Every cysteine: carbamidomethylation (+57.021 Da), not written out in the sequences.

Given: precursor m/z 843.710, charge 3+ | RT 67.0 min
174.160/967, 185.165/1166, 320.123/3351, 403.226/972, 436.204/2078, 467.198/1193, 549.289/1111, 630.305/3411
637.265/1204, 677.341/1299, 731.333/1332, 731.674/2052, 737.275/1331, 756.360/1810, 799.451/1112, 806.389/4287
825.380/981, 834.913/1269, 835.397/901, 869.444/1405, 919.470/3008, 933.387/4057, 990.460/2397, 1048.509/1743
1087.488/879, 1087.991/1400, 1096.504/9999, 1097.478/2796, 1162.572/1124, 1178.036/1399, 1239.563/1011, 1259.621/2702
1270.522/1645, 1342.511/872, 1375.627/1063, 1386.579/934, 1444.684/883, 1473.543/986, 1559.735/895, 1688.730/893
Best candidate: SSYPDYKEGQDPNEIEQLSSDK (very high, 99%)
Modified residues: none
Explained intensity: 64%
Bonds covered: 13 of 21
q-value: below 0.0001
Neutral mass: 2528.108 Da
Residues whose order the peaks leave open: P4-D5, Y6-K7, G9-D11, S19-K22
Assignments:
320.123	b3-H2O
436.204	y4
549.289	y5
630.305	y11 2+
677.341	y6
731.333	y19 3+
731.674	y19 3+ M+1
806.389	y7
919.470	y8
990.460	y17 2+
1048.509	y9
1087.488	y19-H2O 2+
1087.991	y19-NH3 2+
1096.504	y19 2+
1162.572	y10
1178.036	y20 2+
1259.621	y11
1270.522	b11
1559.735	y14
1688.730	y15

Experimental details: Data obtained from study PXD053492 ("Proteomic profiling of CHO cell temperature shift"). Organism(s): Cricetulus griseus. Conditions of this sample: strain: CHO-K1 (monoclonal antibody producing); material: cells; medium: SFM-II; treatment: temperature shift to 31 °C. Proteins were cut into peptides with trypsin. Recorded with HCD fragmentation (instrument: Orbitrap Eclipse).